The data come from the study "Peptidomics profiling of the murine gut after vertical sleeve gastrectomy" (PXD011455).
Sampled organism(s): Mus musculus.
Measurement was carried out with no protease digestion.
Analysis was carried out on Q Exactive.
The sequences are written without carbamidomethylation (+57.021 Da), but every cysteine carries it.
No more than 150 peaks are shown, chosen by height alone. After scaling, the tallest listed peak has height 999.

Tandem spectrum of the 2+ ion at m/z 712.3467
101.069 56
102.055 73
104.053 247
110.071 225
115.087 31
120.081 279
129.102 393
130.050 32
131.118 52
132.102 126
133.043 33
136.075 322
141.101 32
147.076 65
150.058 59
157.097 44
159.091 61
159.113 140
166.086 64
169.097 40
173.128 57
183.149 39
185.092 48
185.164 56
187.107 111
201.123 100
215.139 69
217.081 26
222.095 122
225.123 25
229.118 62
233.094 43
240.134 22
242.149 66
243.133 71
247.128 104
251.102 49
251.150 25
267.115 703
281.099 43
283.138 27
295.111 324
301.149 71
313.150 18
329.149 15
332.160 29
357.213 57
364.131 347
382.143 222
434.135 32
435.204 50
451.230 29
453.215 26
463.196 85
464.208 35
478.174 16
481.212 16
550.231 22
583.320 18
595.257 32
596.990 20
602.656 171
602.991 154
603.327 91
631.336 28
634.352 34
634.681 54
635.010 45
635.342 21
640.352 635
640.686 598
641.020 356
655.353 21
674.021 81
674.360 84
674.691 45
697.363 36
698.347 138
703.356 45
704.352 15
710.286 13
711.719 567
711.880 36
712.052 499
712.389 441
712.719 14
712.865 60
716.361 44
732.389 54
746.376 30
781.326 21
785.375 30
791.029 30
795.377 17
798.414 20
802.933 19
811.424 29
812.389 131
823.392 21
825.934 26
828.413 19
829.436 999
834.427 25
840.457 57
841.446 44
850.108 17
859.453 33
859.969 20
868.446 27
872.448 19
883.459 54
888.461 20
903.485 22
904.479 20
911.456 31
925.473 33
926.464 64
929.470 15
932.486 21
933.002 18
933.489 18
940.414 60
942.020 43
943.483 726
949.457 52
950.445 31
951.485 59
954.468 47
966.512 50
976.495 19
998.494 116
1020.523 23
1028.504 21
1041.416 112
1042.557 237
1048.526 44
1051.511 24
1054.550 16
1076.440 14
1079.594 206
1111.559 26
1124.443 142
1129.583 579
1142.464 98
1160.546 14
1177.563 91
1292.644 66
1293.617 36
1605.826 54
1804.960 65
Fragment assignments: 102.06: E immonium; 104.05: M immonium; 132.10: y1+; 136.08: Y immonium; 159.11: internal-SV-CO; 169.10: internal-SV-H2O; 187.11: internal-SV; 229.12: y2-H2O+; 233.09: internal-YS-H2O; 247.13: y2+; 251.10: internal-YS; 267.12: a2+; 283.14: internal-SVN-H2O; 295.11: b2+; 301.15: internal-SVN; 313.15: internal-NPT; 364.13: b3-H2O+; 382.14: b3+; 453.22: a4+; 463.20: b4-H2O+; 481.21: b4+; 583.32: internal-PTRVE; 595.26: b5+; 631.34: y5+; 698.35: internal-PTRVED; 732.39: y6+; 811.42: y7-H2O+; 829.44: y7+; 925.47: y8-H2O+; 926.46: y8-NH3+; 943.48: y8+; 949.46: b8+; 1020.52: a9+; 1042.56: y9+; 1048.53: b9+; 1111.56: y10-H2O+; 1129.58: y10+; 1160.55: b10-NH3+; 1177.56: b10+; 1292.64: y11+
Candidate: MYSVNPTRVEDL - near certain, 99%
Formula: C61H98N16O21S; Calculated monoisotopic mass: 1422.6813 Da; Share of listed intensity explained: 42%; Backbone bonds with an ion: 11 of 11; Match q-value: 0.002; Protein match: Gastrokine-1 (Gkn1, Q9CR36); Protein positions: 118-129; Taxon: Mus musculus; Order not fixed by the main ion series: none